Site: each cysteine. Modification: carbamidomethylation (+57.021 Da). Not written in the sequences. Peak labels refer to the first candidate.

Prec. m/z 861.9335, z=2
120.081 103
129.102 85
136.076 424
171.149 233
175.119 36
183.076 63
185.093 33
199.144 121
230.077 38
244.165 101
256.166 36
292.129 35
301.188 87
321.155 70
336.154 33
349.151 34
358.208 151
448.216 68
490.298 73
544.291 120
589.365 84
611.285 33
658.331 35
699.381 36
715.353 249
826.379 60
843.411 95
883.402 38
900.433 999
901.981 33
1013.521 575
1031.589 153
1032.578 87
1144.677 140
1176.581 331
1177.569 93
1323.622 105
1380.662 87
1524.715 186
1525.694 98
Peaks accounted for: {"244.165": "y2 +PK", "301.188": "y3 +G", "358.208": "y4 +G", "544.291": "y5 +W", "658.331": "y6 +N", "715.353": "y7 +G", "843.411": "y8 +Q", "900.433": "y9 +G", "1013.521": "y10 +I", "1176.581": "y11 +Y", "1380.662": "y13 +GF", "1524.715": "y15 +GS", "199.144": "b2 +VV", "256.166": "b3 +G", "129.102": "y1-18", "826.379": "y8-17", "883.402": "y9-17", "171.149": "a2", "292.129": "int(SGF)", "349.151": "int(GSGF)", "120.081": "immonium F", "136.076": "immonium Y"}
Proposed peptide: VVGSGFYIGQGNWGGPK
Confidence in the match: 99%
Could also be: nothing close
Modified residues: none | Precursor error: -0.1 ppm | Backbone bonds with an ion: 13 of 16

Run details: Source organism: Verticillium dahliae JR2. Sample conditions: strain: JR2; material: mycelium; medium: potato dextrose medium; time: 72 h growth; extract: GFP-Trap affinity pull-down. The proteins were cleaved with trypsin. Analysis was carried out on Q Exactive HF. The software merged each recognised isotope cluster into one peak at charge 1.